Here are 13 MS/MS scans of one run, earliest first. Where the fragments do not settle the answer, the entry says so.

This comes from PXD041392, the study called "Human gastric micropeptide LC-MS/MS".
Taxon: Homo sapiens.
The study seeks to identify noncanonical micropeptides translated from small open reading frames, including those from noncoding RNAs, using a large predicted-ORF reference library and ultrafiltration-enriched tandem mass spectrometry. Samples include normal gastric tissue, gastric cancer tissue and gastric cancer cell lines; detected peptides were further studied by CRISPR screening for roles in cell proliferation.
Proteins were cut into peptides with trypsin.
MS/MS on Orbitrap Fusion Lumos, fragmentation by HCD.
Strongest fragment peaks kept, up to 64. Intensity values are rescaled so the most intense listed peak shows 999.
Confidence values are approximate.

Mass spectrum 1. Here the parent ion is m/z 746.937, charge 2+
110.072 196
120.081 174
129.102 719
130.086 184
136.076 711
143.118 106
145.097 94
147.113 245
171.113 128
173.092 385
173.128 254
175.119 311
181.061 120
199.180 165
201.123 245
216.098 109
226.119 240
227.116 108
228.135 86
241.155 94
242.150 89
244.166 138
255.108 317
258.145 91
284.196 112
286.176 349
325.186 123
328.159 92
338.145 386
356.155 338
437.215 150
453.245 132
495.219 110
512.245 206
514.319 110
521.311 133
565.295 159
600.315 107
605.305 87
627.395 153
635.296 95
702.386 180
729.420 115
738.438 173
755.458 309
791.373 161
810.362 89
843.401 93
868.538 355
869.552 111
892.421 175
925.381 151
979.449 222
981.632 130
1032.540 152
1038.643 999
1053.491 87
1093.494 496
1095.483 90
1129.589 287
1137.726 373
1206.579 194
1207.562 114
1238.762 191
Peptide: [+26.0157]-NNTVGLIQLNRPK
Assignment confidence: fairly high
Other candidates: none
Calculated monoisotopic mass: 1491.8522 Da; Protein match: Enoyl-CoA hydratase, mitochondrial (ECHS1, P30084); Precursor neutral mass: 1491.859 Da
What each peak is:
mz,ion
147.113,y1+
244.166,y2+
514.319,y4+
627.395,y5+
755.458,y6+
868.538,y7+
981.632,y8+
1038.643,y9+
1137.726,y10+
1238.762,y11+
255.108,b2+
356.155,b3+
512.245,b5+
129.102,y1-H2O+
130.086,y1-NH3+
738.438,y6-NH3+
338.145,b3-H2O+
437.215,b4-H2O+
495.219,b5-NH3+
227.116,a2+
328.159,a3+
258.145,int. TVG
284.196,int. GLI

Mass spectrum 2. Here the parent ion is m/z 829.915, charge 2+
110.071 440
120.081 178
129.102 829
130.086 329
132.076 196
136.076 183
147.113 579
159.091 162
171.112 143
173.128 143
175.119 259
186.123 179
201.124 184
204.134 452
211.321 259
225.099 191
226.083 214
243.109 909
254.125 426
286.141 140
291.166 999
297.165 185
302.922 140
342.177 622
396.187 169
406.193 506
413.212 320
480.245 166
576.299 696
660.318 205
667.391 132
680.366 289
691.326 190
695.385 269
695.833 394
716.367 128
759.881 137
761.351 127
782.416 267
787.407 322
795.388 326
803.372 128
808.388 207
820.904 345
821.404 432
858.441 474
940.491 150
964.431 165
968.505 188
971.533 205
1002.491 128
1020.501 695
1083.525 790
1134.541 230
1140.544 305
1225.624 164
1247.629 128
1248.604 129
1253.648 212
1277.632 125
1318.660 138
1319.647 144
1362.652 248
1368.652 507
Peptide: [+26.0157]-NRPTSISWDGLDSGK
Assignment confidence: medium
Other candidates: none
Precursor neutral mass: 1657.815 Da
What each peak is:
mz,ion
147.113,y1+
204.134,y2+
291.166,y3+
406.193,y4+
576.299,y6+
691.326,y7+
964.431,y9+
1362.652,y13+
759.881,y14++
297.165,b2+
695.385,b6+
782.416,b7+
968.505,b8+
1083.525,b9+
1140.544,b10+
1368.652,b12+
129.102,y1-H2O+
130.086,y1-NH3+
186.123,y2-H2O+
667.391,a6+
820.904,prec-H2O++
821.404,prec-NH3++
171.112,int. GL
173.128,int. SI-CO
201.124,int. SI
286.141,int. PTS
159.091,Imm-W

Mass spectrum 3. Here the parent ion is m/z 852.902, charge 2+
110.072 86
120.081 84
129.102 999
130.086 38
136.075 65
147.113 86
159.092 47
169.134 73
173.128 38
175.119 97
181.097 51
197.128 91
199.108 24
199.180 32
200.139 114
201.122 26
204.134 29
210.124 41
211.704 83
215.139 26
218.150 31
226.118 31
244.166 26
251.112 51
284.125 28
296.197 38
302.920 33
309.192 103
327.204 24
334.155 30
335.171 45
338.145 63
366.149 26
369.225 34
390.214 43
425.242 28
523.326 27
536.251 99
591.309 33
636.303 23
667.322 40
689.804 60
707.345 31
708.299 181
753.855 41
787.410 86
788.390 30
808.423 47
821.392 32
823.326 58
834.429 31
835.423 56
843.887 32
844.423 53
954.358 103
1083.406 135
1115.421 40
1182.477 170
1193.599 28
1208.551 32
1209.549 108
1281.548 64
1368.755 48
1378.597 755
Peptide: [+27.9949]-VAKPVVEMDGDEMTR
Assignment confidence: medium
Other candidates: none
Precursor neutral mass: 1703.789 Da
What each peak is:
mz,ion
175.119,y1+
536.251,y4+
708.299,y6+
823.326,y7+
954.358,y8+
1083.406,y9+
1182.477,y10+
1281.548,y11+
1378.597,y12+
689.804,y12++
753.855,y13++
199.108,b2+
327.204,b3+
523.326,b5+
181.097,b2-H2O+
309.192,b3-H2O+
296.197,int. PVV
425.242,int. PVVE

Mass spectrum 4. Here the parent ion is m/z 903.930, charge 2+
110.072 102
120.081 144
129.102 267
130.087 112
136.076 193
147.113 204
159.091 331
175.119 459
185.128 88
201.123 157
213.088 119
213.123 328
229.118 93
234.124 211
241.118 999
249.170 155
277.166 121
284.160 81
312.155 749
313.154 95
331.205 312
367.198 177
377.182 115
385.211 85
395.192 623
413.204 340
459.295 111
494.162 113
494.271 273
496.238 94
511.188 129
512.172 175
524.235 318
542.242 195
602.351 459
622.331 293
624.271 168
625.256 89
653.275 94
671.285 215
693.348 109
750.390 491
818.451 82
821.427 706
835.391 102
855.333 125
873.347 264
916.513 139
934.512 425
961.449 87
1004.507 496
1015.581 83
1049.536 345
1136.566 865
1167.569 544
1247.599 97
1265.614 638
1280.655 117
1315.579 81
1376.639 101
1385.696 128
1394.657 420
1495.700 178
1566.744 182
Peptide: [+26.0157]-VDATEESDLAQQYGVR
Assignment confidence: fairly high
Other candidates: none
Calculated monoisotopic mass: 1805.8432 Da; Protein match: Protein disulfide-isomerase (P4HB, P07237); Precursor neutral mass: 1805.845 Da
What each peak is:
mz,ion
175.119,y1+
331.205,y3+
494.271,y4+
622.331,y5+
750.390,y6+
821.427,y7+
934.512,y8+
1049.536,y9+
1136.566,y10+
1265.614,y11+
1394.657,y12+
1495.700,y13+
1566.744,y14+
241.118,b2+
312.155,b3+
413.204,b4+
542.242,b5+
671.285,b6+
873.347,b8+
1247.599,y11-H2O+
1376.639,y12-H2O+
395.192,b4-H2O+
524.235,b5-H2O+
653.275,b6-H2O+
855.333,b8-H2O+
213.123,a2+
284.160,a3+
385.211,a4+
185.128,int. LA
201.123,int. DL-CO
229.118,int. DL
136.076,Imm-Y

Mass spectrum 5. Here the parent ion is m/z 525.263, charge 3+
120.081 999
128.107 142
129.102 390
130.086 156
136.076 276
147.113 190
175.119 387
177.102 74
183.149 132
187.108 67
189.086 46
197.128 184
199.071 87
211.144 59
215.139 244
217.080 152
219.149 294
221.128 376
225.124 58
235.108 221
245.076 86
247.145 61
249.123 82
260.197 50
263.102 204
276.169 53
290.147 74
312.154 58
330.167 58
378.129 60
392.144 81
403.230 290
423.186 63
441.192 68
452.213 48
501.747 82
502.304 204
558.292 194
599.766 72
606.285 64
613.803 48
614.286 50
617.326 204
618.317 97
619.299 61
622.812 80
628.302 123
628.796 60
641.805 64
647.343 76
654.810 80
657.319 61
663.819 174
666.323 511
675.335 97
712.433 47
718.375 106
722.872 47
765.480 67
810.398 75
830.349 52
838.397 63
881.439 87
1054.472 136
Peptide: unknown
Precursor neutral mass: 1572.767 Da

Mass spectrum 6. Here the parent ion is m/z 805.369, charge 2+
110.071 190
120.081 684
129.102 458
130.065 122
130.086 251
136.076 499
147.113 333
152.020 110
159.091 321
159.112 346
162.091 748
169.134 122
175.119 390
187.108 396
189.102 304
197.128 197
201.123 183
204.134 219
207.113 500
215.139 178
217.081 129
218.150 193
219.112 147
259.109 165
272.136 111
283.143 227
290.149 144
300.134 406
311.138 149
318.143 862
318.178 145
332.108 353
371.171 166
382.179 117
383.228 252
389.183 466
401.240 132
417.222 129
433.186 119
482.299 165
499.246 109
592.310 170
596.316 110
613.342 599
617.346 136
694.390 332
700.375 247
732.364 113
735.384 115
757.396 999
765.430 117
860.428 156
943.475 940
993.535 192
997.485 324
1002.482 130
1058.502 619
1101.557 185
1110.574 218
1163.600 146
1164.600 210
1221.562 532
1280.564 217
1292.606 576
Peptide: [+42.0106]-FQAYDWGSPVQNR
Assignment confidence: medium
Other candidates: none
Precursor neutral mass: 1608.723 Da
What each peak is:
mz,ion
175.119,y1+
417.222,y3+
613.342,y5+
700.375,y6+
757.396,y7+
943.475,y8+
1058.502,y9+
1221.562,y10+
1292.606,y11+
318.143,b2+
389.183,b3+
272.136,y2-NH3+
596.316,y5-NH3+
300.134,b2-H2O+
371.171,b3-H2O+
162.091,a1+
290.149,a2+
169.134,int. PV-CO
197.128,int. PV
120.081,Imm-F
136.076,Imm-Y
159.091,Imm-W

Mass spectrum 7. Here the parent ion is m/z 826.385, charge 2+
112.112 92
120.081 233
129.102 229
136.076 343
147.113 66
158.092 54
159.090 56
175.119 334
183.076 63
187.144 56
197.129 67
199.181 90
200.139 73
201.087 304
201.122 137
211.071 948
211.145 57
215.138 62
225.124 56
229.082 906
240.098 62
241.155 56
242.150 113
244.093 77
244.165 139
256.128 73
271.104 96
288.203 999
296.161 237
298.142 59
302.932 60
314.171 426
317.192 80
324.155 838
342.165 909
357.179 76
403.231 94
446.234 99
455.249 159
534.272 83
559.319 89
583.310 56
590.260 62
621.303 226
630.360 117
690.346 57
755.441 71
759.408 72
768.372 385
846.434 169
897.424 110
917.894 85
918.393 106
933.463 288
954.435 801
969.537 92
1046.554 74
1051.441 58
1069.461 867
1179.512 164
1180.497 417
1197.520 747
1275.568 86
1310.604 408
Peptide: [+26.0157]-DSLLQDGEFSMDLR
Assignment confidence: fairly high
Other candidates: none
Calculated monoisotopic mass: 1650.7559 Da; Protein match: Profilin-1 (PFN1, P07737); Precursor neutral mass: 1650.755 Da
What each peak is:
mz,ion
175.119,y1+
288.203,y2+
403.231,y3+
534.272,y4+
621.303,y5+
768.372,y6+
954.435,y8+
1069.461,y9+
1197.520,y10+
1310.604,y11+
229.082,b2+
342.165,b3+
455.249,b4+
583.310,b5+
158.092,y1-NH3+
1179.512,y10-H2O+
1180.497,y10-NH3+
590.260,y10-H2O++
211.071,b2-H2O+
324.155,b3-H2O+
201.087,a2+
314.171,a3+
201.122,int. SL
242.150,int. LQ
244.093,int. QD
357.179,int. LQD
120.081,Imm-F

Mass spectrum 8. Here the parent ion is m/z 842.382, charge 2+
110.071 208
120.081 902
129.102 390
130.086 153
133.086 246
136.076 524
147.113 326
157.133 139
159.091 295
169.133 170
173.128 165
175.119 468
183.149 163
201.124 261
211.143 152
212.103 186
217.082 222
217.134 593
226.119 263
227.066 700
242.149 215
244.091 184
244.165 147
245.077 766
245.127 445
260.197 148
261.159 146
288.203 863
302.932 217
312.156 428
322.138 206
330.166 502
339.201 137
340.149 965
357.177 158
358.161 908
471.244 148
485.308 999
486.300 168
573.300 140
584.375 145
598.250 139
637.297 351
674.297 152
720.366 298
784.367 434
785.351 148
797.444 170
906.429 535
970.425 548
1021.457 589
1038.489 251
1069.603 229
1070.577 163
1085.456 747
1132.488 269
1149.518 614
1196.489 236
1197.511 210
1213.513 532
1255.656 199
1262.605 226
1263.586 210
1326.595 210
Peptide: [+42.0106]-DSLLQDGEFSM[+15.9949]DLR
Assignment confidence: fairly high
Other candidates: none
Calculated monoisotopic mass: 1682.7458 Da; Protein match: Profilin-1 (PFN1, P07737); Precursor neutral mass: 1682.749 Da
What each peak is:
mz,ion
175.119,y1+
288.203,y2+
637.297,y5+
784.367,y6+
970.425,y8+
1085.456,y9+
1213.513,y10+
1326.595,y11+
245.077,b2+
358.161,b3+
471.244,b4+
573.300,y5-CH4SO+
720.366,y6-CH4SO+
906.429,y8-CH4SO+
1021.457,y9-CH4SO+
1149.518,y10-CH4SO+
1196.489,y10-NH3+
598.250,y10-H2O++
1262.605,y11-CH4SO+
227.066,b2-H2O+
340.149,b3-H2O+
217.082,a2+
330.166,a3+
173.128,int. SL-CO
201.124,int. SL
242.149,int. LQ
244.091,int. QD
357.177,int. LQD
120.081,Imm-F

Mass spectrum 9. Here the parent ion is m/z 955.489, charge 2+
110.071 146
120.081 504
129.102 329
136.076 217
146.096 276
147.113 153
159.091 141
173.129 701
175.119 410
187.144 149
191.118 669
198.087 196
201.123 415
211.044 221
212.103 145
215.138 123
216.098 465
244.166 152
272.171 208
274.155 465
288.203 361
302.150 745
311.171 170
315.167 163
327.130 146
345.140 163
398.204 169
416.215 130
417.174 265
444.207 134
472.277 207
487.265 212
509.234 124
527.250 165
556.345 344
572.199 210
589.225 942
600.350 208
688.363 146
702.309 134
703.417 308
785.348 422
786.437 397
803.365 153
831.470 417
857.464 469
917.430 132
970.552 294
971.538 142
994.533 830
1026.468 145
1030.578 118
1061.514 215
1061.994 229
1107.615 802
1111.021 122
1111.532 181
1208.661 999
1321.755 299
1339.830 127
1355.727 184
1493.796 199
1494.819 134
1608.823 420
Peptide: [+26.0157]-FQDGDLTLYQSNTILR
Assignment confidence: medium
Other candidates: none
Precursor neutral mass: 1908.963 Da
What each peak is:
mz,ion
175.119,y1+
288.203,y2+
703.417,y6+
831.470,y7+
994.533,y8+
1107.615,y9+
1208.661,y10+
1321.755,y11+
1493.796,y13+
1608.823,y14+
302.150,b2+
417.174,b3+
589.225,b5+
702.309,b6+
803.365,b7+
572.199,b5-NH3+
785.348,b7-H2O+
146.096,a1+
274.155,a2+
187.144,int. LT-CO
198.087,int. QS-H2O
215.138,int. LT
216.098,int. QS
416.215,int. SNTI
120.081,Imm-F
136.076,Imm-Y

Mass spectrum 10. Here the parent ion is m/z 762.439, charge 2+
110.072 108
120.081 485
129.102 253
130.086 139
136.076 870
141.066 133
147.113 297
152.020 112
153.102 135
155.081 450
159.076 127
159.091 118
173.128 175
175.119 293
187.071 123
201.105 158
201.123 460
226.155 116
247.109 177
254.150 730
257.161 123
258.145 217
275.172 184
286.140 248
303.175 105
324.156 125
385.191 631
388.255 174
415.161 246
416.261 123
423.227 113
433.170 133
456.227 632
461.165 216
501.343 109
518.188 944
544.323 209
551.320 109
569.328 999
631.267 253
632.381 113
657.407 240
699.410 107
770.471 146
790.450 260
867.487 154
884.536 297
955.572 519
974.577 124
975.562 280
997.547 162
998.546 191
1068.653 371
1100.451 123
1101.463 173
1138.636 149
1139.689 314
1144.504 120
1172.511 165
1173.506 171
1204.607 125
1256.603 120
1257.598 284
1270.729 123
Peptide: [+26.0157]-AGVMALANLLQIQR
Assignment confidence: fairly high
Other candidates: none
Calculated monoisotopic mass: 1522.8654 Da; Protein match: RNA transcription, translation and transport factor protein (RTRAF, Q9Y224); Precursor neutral mass: 1522.863 Da
What each peak is:
mz,ion
175.119,y1+
303.175,y2+
416.261,y3+
544.323,y4+
657.407,y5+
884.536,y7+
955.572,y8+
1068.653,y9+
1139.689,y10+
1270.729,y11+
155.081,b2+
254.150,b3+
385.191,b4+
456.227,b5+
226.155,a3+

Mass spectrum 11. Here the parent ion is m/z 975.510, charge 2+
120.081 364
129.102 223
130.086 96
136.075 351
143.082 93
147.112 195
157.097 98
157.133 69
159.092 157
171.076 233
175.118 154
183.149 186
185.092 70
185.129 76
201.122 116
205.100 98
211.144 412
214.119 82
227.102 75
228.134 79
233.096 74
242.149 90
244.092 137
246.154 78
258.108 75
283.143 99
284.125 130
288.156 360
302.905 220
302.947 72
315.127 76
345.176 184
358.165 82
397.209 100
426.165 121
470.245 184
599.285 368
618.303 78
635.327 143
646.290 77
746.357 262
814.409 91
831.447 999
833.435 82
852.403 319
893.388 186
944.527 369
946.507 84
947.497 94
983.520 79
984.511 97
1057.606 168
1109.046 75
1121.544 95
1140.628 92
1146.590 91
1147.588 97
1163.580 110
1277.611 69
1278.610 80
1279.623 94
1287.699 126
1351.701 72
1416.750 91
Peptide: [+26.0157]-LAMQEFM[+15.9949]ILPVGAANFR
Assignment confidence: fairly high
Other candidates: none
Calculated monoisotopic mass: 1948.9903 Da; Protein match: Alpha-enolase (ENO1, P06733); Precursor neutral mass: 1949.005 Da
What each peak is:
mz,ion
175.118,y1+
635.327,y6+
831.447,y8+
944.527,y9+
1057.606,y10+
1351.701,y12+
211.144,b2+
470.245,b4+
599.285,b5+
746.357,b6+
893.388,b7+
618.303,y6-NH3+
814.409,y8-NH3+
183.149,a2+
129.102,int. VG-CO
143.082,int. AA
157.097,int. VG
228.134,int. VGA
258.108,int. QE
120.081,Imm-F

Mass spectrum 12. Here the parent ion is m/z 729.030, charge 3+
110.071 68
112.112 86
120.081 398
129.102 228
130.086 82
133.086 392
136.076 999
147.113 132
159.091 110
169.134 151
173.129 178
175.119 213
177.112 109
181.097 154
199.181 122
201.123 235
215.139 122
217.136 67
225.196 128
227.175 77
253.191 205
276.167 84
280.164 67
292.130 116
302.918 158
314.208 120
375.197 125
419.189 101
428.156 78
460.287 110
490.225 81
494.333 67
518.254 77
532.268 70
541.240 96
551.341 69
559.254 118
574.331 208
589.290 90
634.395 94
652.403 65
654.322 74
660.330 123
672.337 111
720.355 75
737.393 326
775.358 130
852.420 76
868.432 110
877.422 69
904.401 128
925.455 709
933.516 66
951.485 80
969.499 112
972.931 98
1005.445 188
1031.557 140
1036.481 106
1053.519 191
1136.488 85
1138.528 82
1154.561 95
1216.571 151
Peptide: SN[+0.9840]GWILPTVYQGMYNAITR
Assignment confidence: fairly high
Other candidates: none
Calculated monoisotopic mass: 2184.0674 Da; Protein match: Aldo-keto reductase family 7 member A3 (AKR7A3, O95154); Precursor neutral mass: 2184.068 Da
What each peak is:
mz,ion
175.119,y1+
276.167,y2+
460.287,y4+
574.331,y5+
737.393,y6+
868.432,y7+
925.455,y8+
1053.519,y9+
1216.571,y10+
559.254,b5+
672.337,b6+
969.499,b9+
1036.481,y9-NH3+
518.254,y9-H2O++
428.156,b4-H2O+
541.240,b5-H2O+
654.322,b6-H2O+
852.420,b8-H2O+
951.485,b9-H2O+
173.129,int. TV-CO
199.181,int. IL-CO
201.123,int. TV
215.139,int. IT
227.175,int. IL
292.130,int. YQ
136.076,Imm-Y
159.091,Imm-W

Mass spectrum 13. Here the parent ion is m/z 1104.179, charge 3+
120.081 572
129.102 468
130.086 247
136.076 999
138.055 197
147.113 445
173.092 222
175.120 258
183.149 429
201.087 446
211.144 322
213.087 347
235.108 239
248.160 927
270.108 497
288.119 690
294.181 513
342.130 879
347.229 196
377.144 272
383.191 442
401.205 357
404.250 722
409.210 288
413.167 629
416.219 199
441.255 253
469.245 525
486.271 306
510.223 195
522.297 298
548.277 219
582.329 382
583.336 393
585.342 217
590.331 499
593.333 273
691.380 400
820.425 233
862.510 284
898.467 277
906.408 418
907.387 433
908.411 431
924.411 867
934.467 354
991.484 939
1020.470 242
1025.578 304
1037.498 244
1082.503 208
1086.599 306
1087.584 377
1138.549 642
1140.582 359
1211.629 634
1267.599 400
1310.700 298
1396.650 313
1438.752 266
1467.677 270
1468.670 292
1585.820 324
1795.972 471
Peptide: [+42.0106]-SGTIFDNFLITNDEAYAEEFGNETWGVTK
Assignment confidence: medium
Other candidates: none
Precursor neutral mass: 3309.515 Da
What each peak is:
mz,ion
147.113,y1+
248.160,y2+
347.229,y3+
404.250,y4+
590.331,y5+
691.380,y6+
820.425,y7+
934.467,y8+
991.484,y9+
1138.549,y10+
1267.599,y11+
1396.650,y12+
1467.677,y13+
288.119,b3+
401.205,b4+
548.277,b5+
924.411,b8+
1037.498,b9+
129.102,y1-H2O+
130.086,y1-NH3+
270.108,b3-H2O+
383.191,b4-H2O+
906.408,b8-H2O+
907.387,b8-NH3+
1020.470,b9-NH3+
173.092,int. EA-CO
201.087,int. EA
235.108,int. AY
377.144,int. FDN
120.081,Imm-F
136.076,Imm-Y
1468.670,y13+ 13C